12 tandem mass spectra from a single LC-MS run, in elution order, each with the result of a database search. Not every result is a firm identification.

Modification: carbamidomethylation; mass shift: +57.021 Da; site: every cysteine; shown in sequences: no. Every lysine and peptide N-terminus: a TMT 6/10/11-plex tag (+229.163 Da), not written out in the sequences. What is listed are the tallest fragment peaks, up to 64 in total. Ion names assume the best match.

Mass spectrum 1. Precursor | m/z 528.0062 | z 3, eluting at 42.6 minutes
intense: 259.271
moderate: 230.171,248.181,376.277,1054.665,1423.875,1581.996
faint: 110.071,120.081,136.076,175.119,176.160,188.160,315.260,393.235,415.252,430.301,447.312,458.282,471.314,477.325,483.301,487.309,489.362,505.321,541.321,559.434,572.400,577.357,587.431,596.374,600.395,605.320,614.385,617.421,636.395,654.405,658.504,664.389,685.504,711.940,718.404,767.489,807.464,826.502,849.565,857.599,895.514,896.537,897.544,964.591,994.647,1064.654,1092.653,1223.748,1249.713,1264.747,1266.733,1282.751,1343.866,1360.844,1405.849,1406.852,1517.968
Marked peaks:
  376.28 y1
  489.36 y2
  617.42 y3
  895.51 y5
  587.43 b1
  849.57 b3
  964.59 b4
  1092.65 b5
  600.40 y3-NH3
  559.43 a1
  658.50 a2
  1064.65 a5
  136.08 immonium Y
  230.17 cleaved tag
Ranked matches:
- KVYDQLK isolated at M+1, 0.90
Measured neutral mass: 1580.997 Da (M+1 peak)
Residues whose order the peaks leave open: none

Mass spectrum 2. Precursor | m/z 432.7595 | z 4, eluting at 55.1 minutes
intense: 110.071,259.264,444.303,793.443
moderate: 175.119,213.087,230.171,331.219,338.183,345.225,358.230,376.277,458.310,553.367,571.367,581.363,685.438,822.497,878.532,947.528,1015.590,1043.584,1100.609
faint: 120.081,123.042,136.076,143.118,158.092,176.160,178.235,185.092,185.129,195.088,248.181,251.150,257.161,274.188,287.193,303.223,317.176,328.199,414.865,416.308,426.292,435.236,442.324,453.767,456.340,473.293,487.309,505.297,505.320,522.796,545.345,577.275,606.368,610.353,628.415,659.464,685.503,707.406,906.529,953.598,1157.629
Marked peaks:
  175.12 y1
  274.19 y2
  345.23 y3
  458.31 y4
  628.42 y6
  685.44 y7
  822.50 y8
  331.22 b1
  444.30 b2
  581.36 b3
  793.44 b5
  906.53 b6
  453.77 b6 2+
  1043.58 b7
  1100.61 b8
  1157.63 b9
  158.09 y1-NH3
  257.16 y2-NH3
  328.20 y3-NH3
  426.29 b2-H2O
  303.22 a1
  416.31 a2
  553.37 a3
  878.53 a6
  1015.59 a7
  185.09 PN[Deamidated]-CO internal
  185.13 LA internal
  195.09 HG internal
  213.09 PN[Deamidated] internal
  251.15 LH internal
  577.28 PN[Deamidated]IHGG internal
  110.07 immonium H
  230.17 cleaved tag
Ranked matches:
- TLHPN[Deamidated]IHGGLLAVR, 0.98
Measured neutral mass: 1727.009 Da
Residues whose order the peaks leave open: P4-N5

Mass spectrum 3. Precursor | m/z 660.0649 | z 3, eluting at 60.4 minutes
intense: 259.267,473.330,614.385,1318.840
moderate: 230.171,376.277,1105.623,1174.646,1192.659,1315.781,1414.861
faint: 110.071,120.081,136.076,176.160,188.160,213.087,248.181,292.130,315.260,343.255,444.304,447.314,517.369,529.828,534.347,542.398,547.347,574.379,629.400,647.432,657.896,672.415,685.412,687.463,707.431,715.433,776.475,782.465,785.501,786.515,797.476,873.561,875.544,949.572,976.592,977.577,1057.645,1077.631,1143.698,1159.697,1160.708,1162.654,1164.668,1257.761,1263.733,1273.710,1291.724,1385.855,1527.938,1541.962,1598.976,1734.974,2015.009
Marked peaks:
  376.28 y1
  473.33 y2
  574.38 y3
  687.46 y4
  873.56 y6
  614.39 b3
  715.43 b4
  1105.62 b7
  1192.66 b8
  1291.72 b9
  797.48 b5-NH3
  1174.65 b8-H2O
  1273.71 b9-H2O
  1077.63 a7
  1164.67 a8
  1263.73 a9
  292.13 YQ internal
  136.08 immonium Y
  230.17 cleaved tag
Ranked matches:
- RLN[Deamidated]TVYQSVLTPK, 0.98
Measured neutral mass: 1977.173 Da
Residues whose order the peaks leave open: R1-N3, V5-Q7

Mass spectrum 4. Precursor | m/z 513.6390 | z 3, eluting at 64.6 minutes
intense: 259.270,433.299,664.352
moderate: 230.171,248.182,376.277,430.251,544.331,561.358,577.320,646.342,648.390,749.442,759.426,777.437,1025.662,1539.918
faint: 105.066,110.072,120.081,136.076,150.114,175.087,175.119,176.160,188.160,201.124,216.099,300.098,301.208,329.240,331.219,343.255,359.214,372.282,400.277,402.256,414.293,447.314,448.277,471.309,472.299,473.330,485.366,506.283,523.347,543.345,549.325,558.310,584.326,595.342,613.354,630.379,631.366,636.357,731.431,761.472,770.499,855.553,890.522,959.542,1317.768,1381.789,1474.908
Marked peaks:
  376.28 y1
  433.30 y2
  561.36 y3
  648.39 y4
  761.47 y5
  359.21 b1
  430.25 b2
  577.32 b3
  664.35 b4
  777.44 b5
  890.52 b6
  543.35 y3-H2O
  544.33 y3-NH3
  630.38 y4-H2O
  631.37 y4-NH3
  472.30 y7-H2O 2+
  646.34 b4-H2O
  759.43 b5-H2O
  959.54 b7-H2O
  331.22 a1
  402.26 a2
  549.33 a3
  636.36 a4
  749.44 a5
  201.12 SI internal
  216.10 SQ internal
  120.08 immonium F
  230.17 cleaved tag
Ranked matches:
- EAFSIISQGK isolated at M+1, 0.99
Measured neutral mass: 1537.895 Da (M+1 peak)
Residues whose order the peaks leave open: none

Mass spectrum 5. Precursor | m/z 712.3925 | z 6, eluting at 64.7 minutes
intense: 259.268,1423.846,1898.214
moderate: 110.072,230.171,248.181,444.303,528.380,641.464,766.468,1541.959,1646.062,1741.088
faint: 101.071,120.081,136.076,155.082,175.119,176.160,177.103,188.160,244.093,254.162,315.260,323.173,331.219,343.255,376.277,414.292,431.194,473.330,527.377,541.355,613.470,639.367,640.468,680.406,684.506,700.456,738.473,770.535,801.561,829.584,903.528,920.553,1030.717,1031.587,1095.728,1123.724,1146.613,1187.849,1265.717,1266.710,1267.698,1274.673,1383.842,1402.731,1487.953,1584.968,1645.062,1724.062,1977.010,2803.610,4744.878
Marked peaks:
  376.28 y1
  1187.85 y4
  1646.06 y8
  331.22 b1
  444.30 b2
  541.36 b3
  766.47 b5
  903.53 b6
  1031.59 b7
  1146.61 b8
  1274.67 b9
  1402.73 b10
  2803.61 y18-CH4SO
  738.47 a5
  101.07 immonium Q
  110.07 immonium H
  120.08 immonium F
  136.08 immonium Y
  230.17 cleaved tag
Ranked matches:
- TLPPQHQN[Deamidated]QQPGFEYLM[Oxidation]DPRPVFDKPKK, 0.75
- TLPPQHQN[Deamidated]QQP[Oxidation]GFEYLMDPRPVFDKPKK, 0.10
Measured neutral mass: 4268.311 Da

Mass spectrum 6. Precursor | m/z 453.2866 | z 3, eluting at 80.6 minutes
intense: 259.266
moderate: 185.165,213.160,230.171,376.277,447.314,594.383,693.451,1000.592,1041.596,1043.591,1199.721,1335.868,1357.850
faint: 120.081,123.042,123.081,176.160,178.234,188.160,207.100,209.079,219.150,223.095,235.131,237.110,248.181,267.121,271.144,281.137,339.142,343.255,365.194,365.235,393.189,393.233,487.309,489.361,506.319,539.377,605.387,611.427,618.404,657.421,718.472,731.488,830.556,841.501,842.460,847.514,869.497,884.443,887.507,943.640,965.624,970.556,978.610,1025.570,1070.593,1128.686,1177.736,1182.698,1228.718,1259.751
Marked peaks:
  376.28 y1
  489.36 y2
  965.62 y6
  393.23 b1
  506.32 b2
  605.39 b3
  718.47 b4
  869.50 b5
  841.50 a5
  1357.85 precursor
  230.17 cleaved tag
Ranked matches:
- YIVLELK with a sodium ion in place of a proton (+21.982 Da); the site is not settled, 0.40
Measured neutral mass: 1356.838 Da

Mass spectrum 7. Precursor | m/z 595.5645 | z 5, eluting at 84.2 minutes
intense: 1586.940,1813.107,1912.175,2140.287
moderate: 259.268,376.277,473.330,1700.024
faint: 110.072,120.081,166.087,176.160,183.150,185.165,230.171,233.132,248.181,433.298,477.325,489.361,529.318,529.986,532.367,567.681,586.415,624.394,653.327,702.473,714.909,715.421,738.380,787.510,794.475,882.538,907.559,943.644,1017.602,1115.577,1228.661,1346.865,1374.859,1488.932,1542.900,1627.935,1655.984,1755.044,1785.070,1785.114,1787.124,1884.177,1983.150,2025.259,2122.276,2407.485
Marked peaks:
  376.28 y1
  473.33 y2
  586.42 y3
  787.51 b3
  1017.60 b5
  1374.86 b6
  1586.94 b8
  1700.02 b9
  1813.11 b10
  1912.18 b11
  2025.26 b12
  2140.29 b13
  2122.28 b13-H2O
  1346.87 a6
  1785.11 a10
  1884.18 a11
  230.17 cleaved tag
Ranked matches:
- KAETEKPDLIVLDVM[Oxidation]LPK isolated at M+2, 0.99
Measured neutral mass: 2972.786 Da (M+2 peak)
Residues whose order the peaks leave open: K1-E3, T4-E5, P7-D8, V14-M15

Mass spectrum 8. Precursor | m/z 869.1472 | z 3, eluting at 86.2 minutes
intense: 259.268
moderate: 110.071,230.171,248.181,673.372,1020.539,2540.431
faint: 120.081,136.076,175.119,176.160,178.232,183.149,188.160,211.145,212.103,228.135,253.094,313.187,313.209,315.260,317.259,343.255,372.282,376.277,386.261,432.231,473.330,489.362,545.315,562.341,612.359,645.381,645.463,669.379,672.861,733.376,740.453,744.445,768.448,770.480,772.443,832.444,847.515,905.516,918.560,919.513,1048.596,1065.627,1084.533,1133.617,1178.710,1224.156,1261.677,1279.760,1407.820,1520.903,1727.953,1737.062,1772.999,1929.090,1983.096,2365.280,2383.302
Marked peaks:
  175.12 y1
  645.46 y3
  847.52 y5
  918.56 y6
  1065.63 y7
  1178.71 y8
  1279.76 y9
  1407.82 y10
  1520.90 y11
  1773.00 y13
  1929.09 y15
  733.38 b5
  832.44 b6
  1084.53 b8
  1048.60 y7-NH3
  612.36 b4-CH4SO
  669.38 b5-CH4SO
  768.45 b6-CH4SO
  1020.54 b8-CH4SO
  1133.62 b9-CH4SO
  1261.68 b10-CH4SO
  110.07 immonium H
  120.08 immonium F
  230.17 cleaved tag
Ranked matches:
- M[Oxidation]IGEGVHDLQTLFASDLKR isolated at M+1, 0.99
Measured neutral mass: 2604.420 Da (M+1 peak)
Residues whose order the peaks leave open: M1-E4, H7-D8, S15-D16, L17-K18

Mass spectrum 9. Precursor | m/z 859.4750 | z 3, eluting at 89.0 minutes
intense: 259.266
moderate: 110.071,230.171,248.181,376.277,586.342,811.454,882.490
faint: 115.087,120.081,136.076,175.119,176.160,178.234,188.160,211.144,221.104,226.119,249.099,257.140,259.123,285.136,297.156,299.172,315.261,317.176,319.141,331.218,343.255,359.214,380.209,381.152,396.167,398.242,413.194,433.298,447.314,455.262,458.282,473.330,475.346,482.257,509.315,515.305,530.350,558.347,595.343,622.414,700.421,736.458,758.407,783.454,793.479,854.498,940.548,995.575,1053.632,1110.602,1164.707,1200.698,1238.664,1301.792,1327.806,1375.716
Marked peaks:
  376.28 y1
  475.35 y2
  622.41 y3
  736.46 y4
  793.48 y5
  940.55 y6
  1053.63 y7
  1200.70 y8
  359.21 b1
  458.28 b2
  515.31 b3
  586.34 b4
  811.45 b6
  882.49 b7
  995.58 b8
  1110.60 b9
  1238.66 b10
  1375.72 b11
  331.22 a1
  558.35 a4
  783.45 a6
  854.50 a7
  226.12 PQ internal
  257.14 HF-CO internal
  285.14 HF internal
  297.16 APQ internal
  319.14 FGN internal
  381.15 N[Deamidated]QH internal
  413.19 QHF internal
  110.07 immonium H
  120.08 immonium F
  230.17 cleaved tag
Ranked matches:
- EVGAPQAIN[Deamidated]QHFLFGNFVK isolated at M+1, 0.90
Measured neutral mass: 2575.403 Da (M+1 peak)
Residues whose order the peaks leave open: P5-Q6

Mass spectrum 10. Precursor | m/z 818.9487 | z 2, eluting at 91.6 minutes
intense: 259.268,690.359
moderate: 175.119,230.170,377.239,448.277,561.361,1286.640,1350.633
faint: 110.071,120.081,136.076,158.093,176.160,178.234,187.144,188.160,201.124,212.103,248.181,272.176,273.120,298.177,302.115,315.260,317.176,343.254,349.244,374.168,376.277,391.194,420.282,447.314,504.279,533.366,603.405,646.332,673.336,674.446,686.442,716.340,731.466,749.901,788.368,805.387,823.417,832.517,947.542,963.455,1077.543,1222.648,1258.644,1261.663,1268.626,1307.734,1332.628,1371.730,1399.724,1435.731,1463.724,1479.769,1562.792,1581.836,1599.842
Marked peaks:
  175.12 y1
  391.19 y3
  504.28 y4
  690.36 y5
  805.39 y6
  963.46 y8
  377.24 b1
  448.28 b2
  561.36 b3
  674.45 b4
  731.47 b5
  832.52 b6
  947.54 b7
  158.09 y1-NH3
  273.12 y2-NH3
  374.17 y3-NH3
  673.34 y5-NH3
  349.24 a1
  420.28 a2
  533.37 a3
  120.08 immonium F
  230.17 cleaved tag
Ranked matches:
- FAIIGTN[Deamidated]WITDR, 0.99
Measured neutral mass: 1635.883 Da
Residues whose order the peaks leave open: T10-D11

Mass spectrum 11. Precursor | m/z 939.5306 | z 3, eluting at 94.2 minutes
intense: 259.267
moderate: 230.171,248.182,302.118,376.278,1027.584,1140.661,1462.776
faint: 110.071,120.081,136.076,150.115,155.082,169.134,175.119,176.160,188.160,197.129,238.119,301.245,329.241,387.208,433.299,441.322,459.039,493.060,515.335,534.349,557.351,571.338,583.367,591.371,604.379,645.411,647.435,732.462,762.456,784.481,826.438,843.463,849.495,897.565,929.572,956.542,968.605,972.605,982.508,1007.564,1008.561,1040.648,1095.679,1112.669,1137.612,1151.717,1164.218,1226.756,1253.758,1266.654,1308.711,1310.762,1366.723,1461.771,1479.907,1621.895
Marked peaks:
  376.28 y1
  433.30 y2
  534.35 y3
  647.44 y4
  762.46 y5
  849.50 y6
  1308.71 y10
  843.46 b5
  956.54 b6
  1027.58 b7
  1140.66 b8
  1253.76 b9
  1310.76 b10
  826.44 b5-NH3
  1112.67 a8
  120.08 immonium F
  230.17 cleaved tag
Ranked matches:
- NRDIDLALLGPVPTNFSDITGK isolated at M+2, 0.99
Measured neutral mass: 2815.570 Da (M+2 peak)
Residues whose order the peaks leave open: N1-D5, P11-V12, P13-F16

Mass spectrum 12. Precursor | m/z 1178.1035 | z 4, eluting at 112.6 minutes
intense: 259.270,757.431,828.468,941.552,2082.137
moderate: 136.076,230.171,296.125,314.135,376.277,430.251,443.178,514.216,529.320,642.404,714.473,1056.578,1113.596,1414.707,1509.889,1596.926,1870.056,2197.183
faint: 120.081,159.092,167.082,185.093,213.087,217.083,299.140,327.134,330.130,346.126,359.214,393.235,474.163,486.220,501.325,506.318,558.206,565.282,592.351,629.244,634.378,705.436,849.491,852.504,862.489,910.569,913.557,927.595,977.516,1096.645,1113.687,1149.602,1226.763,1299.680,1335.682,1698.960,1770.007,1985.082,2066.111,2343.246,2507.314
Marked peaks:
  376.28 y1
  714.47 y4
  927.60 y6
  1226.76 y8
  1509.89 y10
  1596.93 y11
  849.49 y12 2+
  1870.06 y14
  1985.08 y15
  2082.14 y16
  2343.25 y18
  359.21 b1
  430.25 b2
  529.32 b3
  642.40 b4
  757.43 b5
  828.47 b6
  941.55 b7
  1056.58 b8
  1113.60 b9
  1299.68 b10
  1414.71 b11
  910.57 y6-NH3
  1096.65 y7-NH3
  501.33 a3
  913.56 a7
  167.08 PS-H2O internal
  185.09 PS internal
  213.09 DP internal
  217.08 SE internal
  296.13 PSE-H2O internal
  299.14 YY-CO internal
  314.14 PSE internal
  327.13 YY internal
  330.13 EEA internal
  346.13 SEE internal
  443.18 PSEE internal
  474.16 N[Deamidated]GWD internal
  486.22 PDTAT internal
  514.22 PSEEA internal
  120.08 immonium F
  136.08 immonium Y
  159.09 immonium W
  230.17 cleaved tag
Ranked matches:
- EAVLDAIN[Deamidated]GWDPSEEALYYFNPDTATSPWIWGRPQIK, 0.90
Measured neutral mass: 4708.385 Da
Residues whose order the peaks leave open: P12-Y19, F20-N21, T24-A25, P28-W29, I30-W31, G32-R33, P34-I36

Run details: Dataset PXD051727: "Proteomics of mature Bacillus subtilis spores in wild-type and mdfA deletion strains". Species of origin: Bacillus subtilis PY79. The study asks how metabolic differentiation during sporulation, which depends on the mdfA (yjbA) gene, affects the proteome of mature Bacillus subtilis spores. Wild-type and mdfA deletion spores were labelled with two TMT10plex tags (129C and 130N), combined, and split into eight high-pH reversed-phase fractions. Conditions of this sample: strain: PY79; material: mature spores; extract: high pH reversed-phase peptide fraction; fraction: 6. Digest: trypsin. The spectra were recorded on Orbitrap Fusion.